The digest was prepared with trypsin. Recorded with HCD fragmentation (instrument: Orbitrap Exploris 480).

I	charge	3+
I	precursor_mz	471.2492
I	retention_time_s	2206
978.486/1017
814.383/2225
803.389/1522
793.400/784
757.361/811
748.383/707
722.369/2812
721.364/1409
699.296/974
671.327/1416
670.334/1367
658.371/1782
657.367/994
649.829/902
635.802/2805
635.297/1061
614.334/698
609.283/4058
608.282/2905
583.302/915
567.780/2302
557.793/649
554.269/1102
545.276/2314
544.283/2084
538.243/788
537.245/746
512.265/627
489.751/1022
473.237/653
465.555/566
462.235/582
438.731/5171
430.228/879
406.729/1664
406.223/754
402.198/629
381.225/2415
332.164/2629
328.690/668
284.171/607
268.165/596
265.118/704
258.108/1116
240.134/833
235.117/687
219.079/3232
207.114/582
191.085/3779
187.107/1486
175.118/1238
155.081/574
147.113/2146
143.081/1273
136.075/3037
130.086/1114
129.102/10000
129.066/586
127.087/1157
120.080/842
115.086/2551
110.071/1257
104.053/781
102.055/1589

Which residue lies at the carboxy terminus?
Lysine, i.e. K.

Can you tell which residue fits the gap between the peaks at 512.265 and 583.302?
Difference 71.037, in line with alanine (A) (residue mass 71.037).

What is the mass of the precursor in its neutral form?
1410.726 Da, obtained as 3 × (m/z − 1.00728).

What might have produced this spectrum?
IKAGEVGSSAMPHK
Posterior probability: 0.99

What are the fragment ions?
{"y1": 147.113, "y2": 284.171, "y3": 381.225, "y4": 512.265, "y5": 583.302, "y6": 670.334, "y7": 757.361, "y8": 814.383, "y13 2+": 649.829, "y1-H2O": 129.102, "y1-NH3": 130.086, "b9-H2O 2+": 406.223, "Imm-E": 102.055, "Imm-M": 104.053, "Imm-H": 110.071}
Probable co-eluting peptide: M(+15.99)AIANTM(+15.99)R [z=2] - y1 175.118, b2 219.079, b3 332.164, y4 537.245, y5 608.282, y6 721.364